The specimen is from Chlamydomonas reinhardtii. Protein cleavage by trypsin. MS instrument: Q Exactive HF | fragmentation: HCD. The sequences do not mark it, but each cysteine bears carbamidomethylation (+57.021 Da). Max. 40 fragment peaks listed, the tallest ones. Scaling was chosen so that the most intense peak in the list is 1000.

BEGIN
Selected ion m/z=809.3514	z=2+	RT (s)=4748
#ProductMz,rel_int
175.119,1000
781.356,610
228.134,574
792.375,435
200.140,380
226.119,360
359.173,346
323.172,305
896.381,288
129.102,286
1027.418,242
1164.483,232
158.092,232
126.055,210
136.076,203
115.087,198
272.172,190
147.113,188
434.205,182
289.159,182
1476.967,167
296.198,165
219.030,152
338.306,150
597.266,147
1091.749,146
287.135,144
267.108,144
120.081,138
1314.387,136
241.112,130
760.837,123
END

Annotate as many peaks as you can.
m/z 136.076: Y immonium
m/z 158.092: y1-NH3
m/z 175.119: y1
m/z 226.119: int PQ
m/z 289.159: y3
m/z 323.172: b3
m/z 359.173: y4-NH3
m/z 760.837: y15++
m/z 781.356: y9
m/z 896.381: y10
m/z 1027.418: y11
m/z 1164.483: y12

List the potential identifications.
  PPQMHMDGGGYASGGR: 0.99